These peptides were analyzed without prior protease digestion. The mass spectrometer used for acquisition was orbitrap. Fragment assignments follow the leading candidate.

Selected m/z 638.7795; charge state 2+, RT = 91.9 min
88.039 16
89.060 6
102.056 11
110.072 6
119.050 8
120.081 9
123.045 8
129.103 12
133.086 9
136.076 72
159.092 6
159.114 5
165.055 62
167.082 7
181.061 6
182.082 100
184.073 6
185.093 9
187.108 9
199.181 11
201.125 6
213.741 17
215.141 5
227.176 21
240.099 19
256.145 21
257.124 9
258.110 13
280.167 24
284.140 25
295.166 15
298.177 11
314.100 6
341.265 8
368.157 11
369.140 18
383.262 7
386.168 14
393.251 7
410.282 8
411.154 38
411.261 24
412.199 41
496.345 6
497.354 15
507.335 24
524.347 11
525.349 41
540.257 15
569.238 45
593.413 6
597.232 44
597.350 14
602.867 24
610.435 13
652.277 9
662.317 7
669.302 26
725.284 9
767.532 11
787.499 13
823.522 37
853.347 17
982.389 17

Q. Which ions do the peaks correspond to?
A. y1 +Y (182.082), y2 +L (295.166), b3 +(pyro)-QSD (314.100), b4 +P (411.154), b5 +W (597.232), b6 +Q (725.284), b7 +Q (853.347), b8 +E (982.389), y5-H2O (662.317), b2-H2O (181.061), a5 (569.238), int QQE-H2O (368.157), int QQE (386.168), int PWQ (412.199), int PWQQ (540.257), int PWQQE (669.302), D immonium (88.039), E immonium (102.056), Y immonium (136.076), W immonium (159.092)

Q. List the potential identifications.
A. (pyro)-QSDPWQQELY
Reliability: almost certain
Not ruled out: none close

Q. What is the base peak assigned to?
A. The signal at m/z 182.082 is annotated y1: the last residue (Y), charge 1+.

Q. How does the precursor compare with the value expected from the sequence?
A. The m/z should be 638.7777 in theory, so the error is +2.9 ppm.